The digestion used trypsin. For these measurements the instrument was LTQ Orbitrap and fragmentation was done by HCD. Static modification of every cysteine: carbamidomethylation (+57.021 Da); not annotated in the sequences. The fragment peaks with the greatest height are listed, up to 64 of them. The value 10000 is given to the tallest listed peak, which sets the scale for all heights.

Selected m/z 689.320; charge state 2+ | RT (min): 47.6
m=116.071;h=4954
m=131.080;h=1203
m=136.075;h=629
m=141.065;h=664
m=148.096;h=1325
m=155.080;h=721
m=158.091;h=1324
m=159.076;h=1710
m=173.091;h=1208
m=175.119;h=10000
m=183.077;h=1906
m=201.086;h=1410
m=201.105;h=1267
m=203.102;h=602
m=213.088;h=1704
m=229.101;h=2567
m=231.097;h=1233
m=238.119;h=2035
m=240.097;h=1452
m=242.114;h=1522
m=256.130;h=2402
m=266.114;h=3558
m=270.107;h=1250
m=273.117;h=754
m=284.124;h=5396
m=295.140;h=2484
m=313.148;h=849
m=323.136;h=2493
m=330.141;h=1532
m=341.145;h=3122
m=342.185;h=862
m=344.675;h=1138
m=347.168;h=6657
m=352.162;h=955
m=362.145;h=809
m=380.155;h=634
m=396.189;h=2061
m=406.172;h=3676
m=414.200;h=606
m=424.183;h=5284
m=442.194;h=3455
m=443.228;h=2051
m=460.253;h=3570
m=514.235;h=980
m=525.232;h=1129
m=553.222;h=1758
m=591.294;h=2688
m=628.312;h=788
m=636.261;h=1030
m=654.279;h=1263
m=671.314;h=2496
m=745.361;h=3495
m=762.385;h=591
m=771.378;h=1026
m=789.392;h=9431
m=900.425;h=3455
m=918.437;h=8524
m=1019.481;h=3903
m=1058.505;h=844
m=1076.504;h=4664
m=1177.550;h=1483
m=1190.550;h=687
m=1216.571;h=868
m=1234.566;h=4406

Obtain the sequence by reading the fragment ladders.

Precursor neutral mass is 1376.625 Da (m/z 689.320, charge state 2+).

y series, reading in from the C-terminus, initial value water plus a proton (19.018):
y1 175.119: +156.101 = R
y3 347.168: +172.049 = a gap that may be D + G (this step gives no order)
y4 460.253: +113.085 = L/I
y5 591.294: +131.041 = M
y7 789.392: +198.098 = a gap that may be P + T (this step gives no order)
y8 918.437: +129.045 = E
y9 1019.481: +101.044 = T
y10 1076.504: +57.023 = G
y11 1177.550: +101.046 = T
y12 1234.566: +57.016 = G
What remains between the final y ion and the whole peptide (MH+)? 143.07 = E(+14.02)

From these steps alone: E[+14.0157]GTGTE[198.098 Da]ML[172.049 Da]R. Mass does not tell L from I, so L stands for either.

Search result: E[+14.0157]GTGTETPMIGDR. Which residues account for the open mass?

- TP: calculated 198.100, observed 198.098
- GD: calculated 172.048, observed 172.049
The whole peptide comes to 1376.624 Da, against 1376.625 measured.

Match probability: 90%
Peak assignments:
y1	175.119
y3	347.168
y4	460.253
y5	591.294
y6++	344.675
y7	789.392
y8	918.437
y9	1019.481
y10	1076.504
y11	1177.550
y12	1234.566
b2	201.086
y1-NH3	158.091
y2-NH3	273.117
y3-NH3	330.141
y4-NH3	443.228
y6-NH3	671.314
y7-H2O	771.378
y8-H2O	900.425
y10-H2O	1058.505
y12-H2O	1216.571
b2-H2O	183.077
b3-H2O	284.124
b4-H2O	341.145
b5-H2O	442.194
a1	116.071
a2	173.091
internal-GT-CO	131.080
internal-GT-H2O	141.065
internal-GT	159.076
internal-PM-CO	201.105
internal-TE-CO	203.102
internal-TE-H2O	213.088
internal-PM	229.101
internal-TE	231.097
internal-PMI	342.185
internal-PMIGD	514.235